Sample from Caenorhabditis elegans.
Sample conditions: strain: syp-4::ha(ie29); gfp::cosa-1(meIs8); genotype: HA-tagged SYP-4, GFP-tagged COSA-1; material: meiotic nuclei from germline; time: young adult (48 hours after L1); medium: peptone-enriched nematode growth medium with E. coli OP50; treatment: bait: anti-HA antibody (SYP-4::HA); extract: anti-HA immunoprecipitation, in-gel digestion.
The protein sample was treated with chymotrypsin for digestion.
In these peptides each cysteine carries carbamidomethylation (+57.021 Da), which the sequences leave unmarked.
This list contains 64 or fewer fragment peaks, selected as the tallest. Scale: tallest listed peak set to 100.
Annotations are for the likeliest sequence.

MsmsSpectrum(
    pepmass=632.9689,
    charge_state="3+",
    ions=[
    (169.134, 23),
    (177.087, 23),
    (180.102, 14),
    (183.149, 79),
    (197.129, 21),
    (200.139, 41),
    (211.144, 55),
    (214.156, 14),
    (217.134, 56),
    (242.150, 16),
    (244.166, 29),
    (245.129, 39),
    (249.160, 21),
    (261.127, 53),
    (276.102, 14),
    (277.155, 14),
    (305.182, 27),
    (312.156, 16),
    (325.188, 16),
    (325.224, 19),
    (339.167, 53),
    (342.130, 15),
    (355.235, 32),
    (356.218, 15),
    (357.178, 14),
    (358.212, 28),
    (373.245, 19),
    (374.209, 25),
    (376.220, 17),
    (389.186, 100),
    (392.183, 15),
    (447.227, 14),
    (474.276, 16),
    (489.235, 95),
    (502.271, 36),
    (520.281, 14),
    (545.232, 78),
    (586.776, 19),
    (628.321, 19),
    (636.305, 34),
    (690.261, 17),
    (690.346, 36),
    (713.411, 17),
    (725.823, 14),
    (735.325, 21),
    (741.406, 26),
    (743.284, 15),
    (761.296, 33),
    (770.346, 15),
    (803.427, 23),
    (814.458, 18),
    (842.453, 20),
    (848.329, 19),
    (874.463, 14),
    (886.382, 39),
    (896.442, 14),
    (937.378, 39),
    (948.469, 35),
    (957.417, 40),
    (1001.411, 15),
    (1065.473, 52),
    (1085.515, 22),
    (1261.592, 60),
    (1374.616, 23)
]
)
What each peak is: y2 177.087, y4-NH3 2+ 180.102, a2 217.134, b2 245.129, y3 305.182, DPV internal 312.156, PVK internal 325.224, b3 358.212, PLY internal 374.209, y4 376.220, LYD internal 392.183, PLYD internal 489.235, b5 636.305, y14 2+ 770.346, y9 937.378, y10 1065.473, y12 1261.592
Proposed peptide: FPLYDPVKSDEDDAKSA (confidence 0.99)
Chemical formula: C84H125N19O31 | Theoretical neutral mass: 1895.8789 Da | Precursor mass error: +3.2 ppm | Explained intensity: 31% | Bonds covered: 8 of 16 | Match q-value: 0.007 | From protein: Pyr_redox_2 domain-containing protein (wah-1, Q9U229) | Residues: 684-700 | Order not shown by the fragments: F1-P2, Y4-D5, P6-V7, S9-D13, S16-A17